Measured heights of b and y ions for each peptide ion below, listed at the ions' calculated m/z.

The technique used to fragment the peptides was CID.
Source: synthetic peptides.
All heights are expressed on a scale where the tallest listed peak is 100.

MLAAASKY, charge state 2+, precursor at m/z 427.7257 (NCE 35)
182.081/16 <y1>
245.132/39 <b2>
310.176/2 <y2>
316.169/16 <b3>
337.189/3 <b7²⁺>
387.206/10 <b4>
397.208/9 <y3>
458.243/6 <b5>
468.245/19 <y4>
539.282/22 <y5>
545.275/4 <b6>
610.320/100 <y6>
673.370/21 <b7>
723.404/8 <y7>

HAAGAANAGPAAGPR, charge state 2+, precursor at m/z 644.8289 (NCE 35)
209.103/28 <b2>
272.172/2 <y2>
280.140/6 <b3>
329.193/8 <y3>
337.162/5 <b4>
400.230/5 <y4>
408.199/17 <b5>
479.236/20 <b6>
540.781/2 <y13²⁺>
557.773/2 <b14²⁺>
568.320/16 <y6>
576.299/8 <y14²⁺>
593.279/10 <b7>
625.342/38 <y7>
664.316/14 <b8>
696.379/17 <y8>
721.338/8 <b9>
810.422/30 <y9>
881.459/41 <y10>
889.427/3 <b11>
952.496/11 <y11>
960.465/9 <b12>
1009.517/48 <y12>
1017.486/2 <b13>
1080.554/100 <y13>
1151.592/13 <y14>

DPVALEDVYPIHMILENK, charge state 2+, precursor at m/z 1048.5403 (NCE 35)
312.155/3 <b3>
383.193/9 <b4>
390.198/2 <y3>
496.277/11 <b5>
503.282/9 <y4>
616.366/6 <y5>
625.319/19 <b6>
678.871/1 <y11²⁺>
736.384/2 <y12²⁺>
740.346/20 <b7>
740.861/7 <b13²⁺>
747.407/9 <y6>
797.403/1 <b14²⁺>
800.906/3 <y13²⁺>
839.415/37 <b8>
853.945/2 <b15²⁺>
857.448/10 <y14²⁺>
884.466/17 <y7>
892.966/27 <y15²⁺>
918.466/5 <b16²⁺>
942.500/11 <y16²⁺>
975.487/4 <b17²⁺>
991.027/94 <y17²⁺>
997.550/5 <y8>
1002.478/35 <b9>
1094.603/100 <y9>
1099.531/1 <b10>
1212.615/3 <b11>
1257.666/80 <y10>
1349.674/6 <b12>
1356.734/27 <y11>
1471.761/28 <y12>
1480.714/7 <b13>
1593.798/11 <b14>
1600.804/20 <y13>
1706.882/6 <b15>
1713.888/8 <y14>
1784.925/5 <y15>
1835.925/7 <b16>

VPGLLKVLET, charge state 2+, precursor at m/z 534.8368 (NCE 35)
197.128/3 <b2>
249.108/2 <y2>
362.192/1 <y3>
367.234/6 <b4>
461.261/6 <y4>
475.308/14 <b9²⁺>
480.318/6 <b5>
485.303/100 <y9²⁺>
589.356/6 <y5>
608.413/2 <b6>
702.440/16 <y6>
707.481/3 <b7>
815.524/1 <y7>
820.565/12 <b8>
872.545/17 <y8>
949.608/12 <b9>
969.598/4 <y9>

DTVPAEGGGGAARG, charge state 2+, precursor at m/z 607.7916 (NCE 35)
217.082/2 <b2>
316.150/3 <b3>
413.203/3 <b4>
450.220/100 <y11²⁺>
484.240/1 <b5>
488.258/1 <y6>
499.754/97 <y12²⁺>
545.279/2 <y7>
570.276/13 <b13²⁺>
602.300/3 <y8>
670.304/2 <b7>
731.343/3 <y9>
802.380/2 <y10>
899.433/46 <y11>
998.501/7 <y12>

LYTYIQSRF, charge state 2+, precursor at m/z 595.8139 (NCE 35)
277.155/22 <b2>
322.187/6 <y2>
378.202/16 <b3>
409.219/24 <y3>
457.740/10 <y7²⁺>
513.274/100 <b8²⁺>
537.278/41 <y4>
539.272/4 <y8²⁺>
541.266/6 <b4>
650.362/27 <y5>
654.350/16 <b5>
782.408/12 <b6>
813.425/27 <y6>
869.440/4 <b7>
914.473/78 <y7>
1025.542/25 <b8>

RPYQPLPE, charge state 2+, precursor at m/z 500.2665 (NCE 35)
245.113/75 <y2>
254.161/3 <b2>
321.672/4 <b5²⁺>
378.214/5 <b6²⁺>
417.224/1 <b3>
426.740/7 <b7²⁺>
455.250/11 <y4>
545.283/9 <b4>
746.372/2 <y6>
755.420/100 <b6>

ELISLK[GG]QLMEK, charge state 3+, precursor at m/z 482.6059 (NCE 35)
147.113/7 <y1>
243.134/12 <b2>
260.644/12 <y4²⁺>
276.155/19 <y2>
324.673/13 <y5²⁺>
356.218/4 <b3>
399.740/8 <b6²⁺>
407.196/86 <y3>
443.250/7 <b4>
445.742/74 <y6²⁺>
463.769/18 <b7²⁺>
502.284/35 <y7²⁺>
520.280/76 <y4>
545.800/100 <y8²⁺>
556.334/5 <b5>
585.831/3 <b9²⁺>
602.342/43 <y9²⁺>
648.339/49 <y5>
650.352/4 <b10²⁺>
798.472/2 <b6>

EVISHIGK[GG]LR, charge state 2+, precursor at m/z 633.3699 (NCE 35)
229.118/6 <b2>
288.203/7 <y2>
342.202/2 <b3>
419.256/21 <y6²⁺>
429.234/2 <b4>
462.772/44 <y7²⁺>
519.314/44 <y8²⁺>
530.341/15 <y3>
546.314/1 <b9²⁺>
566.293/16 <b5>
568.849/12 <y9²⁺>
587.362/100 <y4>
679.377/29 <b6>
700.446/54 <y5>
736.399/4 <b7>
837.505/27 <y6>
924.537/33 <y7>
978.537/4 <b8>
1037.621/8 <y8>
1091.621/6 <b9>
1136.690/1 <y9>

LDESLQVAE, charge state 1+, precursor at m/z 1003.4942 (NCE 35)
358.161/2 <b3>
445.193/1 <b4>
446.225/7 <y4>
558.277/3 <b5>
559.309/2 <y5>
646.341/3 <y6>
686.336/24 <b6>
775.383/4 <y7>
785.404/100 <b7>
856.441/90 <b8>